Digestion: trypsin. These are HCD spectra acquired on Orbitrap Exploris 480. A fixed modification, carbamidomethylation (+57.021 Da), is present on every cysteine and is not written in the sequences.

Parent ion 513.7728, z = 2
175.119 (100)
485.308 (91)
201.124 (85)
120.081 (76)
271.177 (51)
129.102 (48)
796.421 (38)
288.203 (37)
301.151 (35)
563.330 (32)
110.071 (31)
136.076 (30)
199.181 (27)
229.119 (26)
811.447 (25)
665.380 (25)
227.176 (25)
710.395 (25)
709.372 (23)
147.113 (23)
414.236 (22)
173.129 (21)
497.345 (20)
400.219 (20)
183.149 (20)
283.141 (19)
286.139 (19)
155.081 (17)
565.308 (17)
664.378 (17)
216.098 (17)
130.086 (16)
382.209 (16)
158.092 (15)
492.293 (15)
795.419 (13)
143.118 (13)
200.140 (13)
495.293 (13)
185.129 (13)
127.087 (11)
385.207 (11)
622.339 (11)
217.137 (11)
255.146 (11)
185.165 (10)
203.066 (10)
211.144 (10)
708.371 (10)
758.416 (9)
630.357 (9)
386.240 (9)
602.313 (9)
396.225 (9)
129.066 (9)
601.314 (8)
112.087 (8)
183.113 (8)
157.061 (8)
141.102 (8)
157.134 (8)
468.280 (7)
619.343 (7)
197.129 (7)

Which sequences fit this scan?
TNTFAAVFR
Confidence in the match: near certain, 99%
Alternatives: none

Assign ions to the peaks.
175.119 is y1 +R | 492.293 is y4 +AVF | 563.330 is y5 +A | 710.395 is y6 +F | 811.447 is y7 +T | 216.098 is b2 +TN | 158.092 is y1-NH3 | 112.087 is imm(R-NH3) | 120.081 is imm(F)

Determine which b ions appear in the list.
b2.

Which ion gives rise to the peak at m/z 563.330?
For m/z 563.330, the assignment is y5: the last 5 residues (AAVFR), charge 1+.

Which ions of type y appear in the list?
y1, y4, y5, y6 and y7.

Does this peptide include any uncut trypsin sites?
None.